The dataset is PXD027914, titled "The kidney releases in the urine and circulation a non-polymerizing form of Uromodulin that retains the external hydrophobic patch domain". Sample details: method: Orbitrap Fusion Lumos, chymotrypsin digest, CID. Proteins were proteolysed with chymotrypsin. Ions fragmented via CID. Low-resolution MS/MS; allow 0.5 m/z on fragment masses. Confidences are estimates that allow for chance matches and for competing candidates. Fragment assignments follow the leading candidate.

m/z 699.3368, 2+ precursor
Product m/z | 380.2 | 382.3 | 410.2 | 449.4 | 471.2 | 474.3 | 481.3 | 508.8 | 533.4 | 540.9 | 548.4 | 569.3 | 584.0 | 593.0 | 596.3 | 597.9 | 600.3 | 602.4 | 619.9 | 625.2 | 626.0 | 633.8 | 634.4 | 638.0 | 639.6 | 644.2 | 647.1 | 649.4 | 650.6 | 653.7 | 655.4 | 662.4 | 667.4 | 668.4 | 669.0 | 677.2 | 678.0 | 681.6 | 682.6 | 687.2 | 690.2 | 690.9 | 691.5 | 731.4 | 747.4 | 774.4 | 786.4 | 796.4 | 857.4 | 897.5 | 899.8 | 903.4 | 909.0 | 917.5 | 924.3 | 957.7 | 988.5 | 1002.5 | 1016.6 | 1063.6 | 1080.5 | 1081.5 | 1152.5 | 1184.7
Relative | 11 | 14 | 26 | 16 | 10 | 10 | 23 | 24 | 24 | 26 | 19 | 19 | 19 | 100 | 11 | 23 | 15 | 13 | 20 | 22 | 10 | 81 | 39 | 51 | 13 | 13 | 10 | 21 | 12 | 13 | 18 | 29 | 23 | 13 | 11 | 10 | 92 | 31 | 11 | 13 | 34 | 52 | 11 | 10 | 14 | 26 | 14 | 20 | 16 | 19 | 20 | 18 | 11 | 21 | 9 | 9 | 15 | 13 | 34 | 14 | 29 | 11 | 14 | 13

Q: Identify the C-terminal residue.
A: L/I (leucine or isoleucine).

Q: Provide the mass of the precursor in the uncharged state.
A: The m/z less the proton mass (1.00728), all multiplied by 2, is 1396.659 Da.

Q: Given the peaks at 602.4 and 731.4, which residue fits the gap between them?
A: The gap is 129.0, which matches glutamate (E), residue mass 129.0.

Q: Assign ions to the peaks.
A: 474.3 is y4; 602.4 is y5 +Q; 731.4 is y6 +E; 917.5 is y8 +DA; 988.5 is y9 +A; 410.2 is b4; 481.3 is b5 +A; 596.3 is b6 +D; 667.4 is b7 +A; 796.4 is b8 +E; 1080.5 is b10 +QR; 633.8 is b12 2+ +GE; 382.3 is a4; 690.2 is p-H2O 2+; 668.4 is b7 iso1; 1081.5 is b10 iso1

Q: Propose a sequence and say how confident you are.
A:
#1 [Gln->pyro-Glu]-QNAIADAEQRGEL | confident, 99%